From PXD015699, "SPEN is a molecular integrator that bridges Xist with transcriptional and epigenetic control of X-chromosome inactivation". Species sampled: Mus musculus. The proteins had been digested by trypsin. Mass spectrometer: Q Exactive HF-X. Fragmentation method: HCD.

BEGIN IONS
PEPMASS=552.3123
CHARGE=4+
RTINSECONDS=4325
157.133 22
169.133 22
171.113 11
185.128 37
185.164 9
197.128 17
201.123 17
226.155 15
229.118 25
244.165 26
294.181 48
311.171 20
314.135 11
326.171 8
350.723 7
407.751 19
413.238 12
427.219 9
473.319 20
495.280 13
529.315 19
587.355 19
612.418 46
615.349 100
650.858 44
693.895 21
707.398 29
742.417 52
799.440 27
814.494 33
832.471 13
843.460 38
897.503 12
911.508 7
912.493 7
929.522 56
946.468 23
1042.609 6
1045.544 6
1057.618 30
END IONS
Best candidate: IAVEPVNPSELPKMLDGLRK, 90%
Chemical formula: C98H168N26O29S
Calculated mass: 2205.2191 Da
Error: +0.4 ppm
Matched intensity: 34%
Bond coverage: 8 of 19
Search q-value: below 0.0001
Source protein: 116 kDa U5 small nuclear ribonucleoprotein component (Eftud2, O08810)
Protein positions: 589-608
Species: Mus musculus
Observed mass: 2205.220 Da
What each peak is:
- 157.13: a2
- 185.13: b2
- 311.17: int. PVN
- 314.14: int. PSE
- 326.17: int. VEP
- 413.24: b4
- 427.22: int. PSEL
- 473.32: y4
- 495.28: y13^3
- 529.32: y9^2
- 693.90: y12^2
- 742.42: y13^2
- 799.44: y14^2
- 832.47: y7
- 897.50: y16^2
- 1057.62: y9